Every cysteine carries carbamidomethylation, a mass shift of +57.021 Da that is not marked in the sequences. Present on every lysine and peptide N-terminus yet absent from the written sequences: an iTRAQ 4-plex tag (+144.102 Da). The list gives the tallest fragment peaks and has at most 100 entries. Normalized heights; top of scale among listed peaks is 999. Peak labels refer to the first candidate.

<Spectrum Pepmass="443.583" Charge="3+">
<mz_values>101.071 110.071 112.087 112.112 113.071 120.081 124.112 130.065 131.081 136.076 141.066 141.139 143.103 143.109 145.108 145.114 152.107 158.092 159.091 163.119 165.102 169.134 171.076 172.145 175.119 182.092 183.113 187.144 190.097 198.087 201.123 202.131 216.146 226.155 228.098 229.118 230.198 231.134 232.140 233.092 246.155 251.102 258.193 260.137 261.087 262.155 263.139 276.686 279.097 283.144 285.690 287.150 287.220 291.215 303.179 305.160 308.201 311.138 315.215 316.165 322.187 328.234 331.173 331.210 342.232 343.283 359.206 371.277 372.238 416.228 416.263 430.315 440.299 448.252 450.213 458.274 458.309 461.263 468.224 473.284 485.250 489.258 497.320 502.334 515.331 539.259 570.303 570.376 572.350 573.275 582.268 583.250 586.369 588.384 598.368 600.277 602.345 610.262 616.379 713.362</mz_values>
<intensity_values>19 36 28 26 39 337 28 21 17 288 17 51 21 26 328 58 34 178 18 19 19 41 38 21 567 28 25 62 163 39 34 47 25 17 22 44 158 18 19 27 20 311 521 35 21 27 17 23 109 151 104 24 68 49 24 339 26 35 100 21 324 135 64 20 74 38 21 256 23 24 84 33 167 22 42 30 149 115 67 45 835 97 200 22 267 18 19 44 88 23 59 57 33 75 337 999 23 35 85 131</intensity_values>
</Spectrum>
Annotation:
ion	m/z
imm(R-NH3)	112.087
imm(F)	120.081
imm(Y)	136.076
whole tag	145.108
y1-NH3	158.092
y1	175.119
int(IS-H2O)	183.113
int(IS)	201.123
int(ID)	229.118
a1	230.198
int(DY-CO)	251.102
b1	258.193
int(DY)	279.097
int(YF-CO)	283.144
y2-NH3	305.160
int(YF)	311.138
y2	322.187
a2	343.283
b2	371.277
a3	430.315
b3-H2O	440.299
b3	458.309
y3-NH3	468.224
y3	485.250
b4-H2O	497.320
b4	515.331
y4-H2O	582.268
y4-NH3	583.250
a5	588.384
b5-H2O	598.368
y4	600.277
b5	616.379
y5	713.362
Putative IDs:
- IISGTIDYFR	very high, 99%
Modifications: only the fixed ones; Chemical formula: C59[13C]3H97N14[15N]O17; Calculated monoisotopic mass: 1327.7258 Da; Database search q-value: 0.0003; Source protein: Beta-galactosidase (Gm1110, Q0Q237); Location: 65-74; Observed mass: 1327.727 Da

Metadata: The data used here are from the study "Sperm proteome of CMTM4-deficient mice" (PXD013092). The specimen is from Mus musculus. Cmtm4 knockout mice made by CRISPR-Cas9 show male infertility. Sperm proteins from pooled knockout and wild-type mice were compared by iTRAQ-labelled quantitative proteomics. The proteins had been digested by trypsin. Run on Q Exactive.